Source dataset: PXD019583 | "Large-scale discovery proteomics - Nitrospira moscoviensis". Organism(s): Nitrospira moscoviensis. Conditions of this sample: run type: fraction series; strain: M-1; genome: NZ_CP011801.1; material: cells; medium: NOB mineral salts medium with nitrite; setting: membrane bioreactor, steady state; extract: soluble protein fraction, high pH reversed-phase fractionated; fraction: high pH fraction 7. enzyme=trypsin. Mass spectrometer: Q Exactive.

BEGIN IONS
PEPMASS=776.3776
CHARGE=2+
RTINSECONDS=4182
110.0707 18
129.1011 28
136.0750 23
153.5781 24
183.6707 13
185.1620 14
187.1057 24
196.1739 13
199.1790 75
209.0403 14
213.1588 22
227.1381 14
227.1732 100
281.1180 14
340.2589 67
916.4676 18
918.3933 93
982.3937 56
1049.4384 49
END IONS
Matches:
- LILVMPESMSM[+15.9949]ER [possible, 45%]
- LILVMPESM[+15.9949]SMER [possible, 40%]
From protein: cysteine synthase (cysK, A0A0K2GDY0)
Position in protein: 92-104
Taxon: Nitrospira moscoviensis
Measured neutral mass: 1550.741 Da
Fragment matches for the leading candidate:
199.1790,a2
213.1588,internal LV
227.1732,b2
340.2589,b3
918.3933,y8-CH4SO
982.3937,y8
1049.4384,y9-CH4SO